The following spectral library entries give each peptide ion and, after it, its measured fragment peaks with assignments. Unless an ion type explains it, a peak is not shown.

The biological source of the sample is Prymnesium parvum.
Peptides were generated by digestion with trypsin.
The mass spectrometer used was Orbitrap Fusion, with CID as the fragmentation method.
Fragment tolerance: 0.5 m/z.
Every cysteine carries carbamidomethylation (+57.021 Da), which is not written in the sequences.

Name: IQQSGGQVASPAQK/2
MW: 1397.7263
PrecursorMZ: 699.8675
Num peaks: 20
242.13 17 b2
443.30 100 y4
457.27 10 b4
496.32 9 b5-H2O
514.32 10 b5
530.24 60 y5
579.26 25 y12++
601.33 47 y6
681.40 63 b7-H2O
682.39 63 b7-NH3 or y7-H2O
690.90 19 precursor-H2O++
781.45 9 b8-NH3
798.50 20 b8
852.42 14 b9-NH3
869.52 46 b9
942.53 14 y10
956.54 32 b10
1029.52 37 y11
1157.57 54 y12
1252.77 9 b13
Estimated confidence: 0.99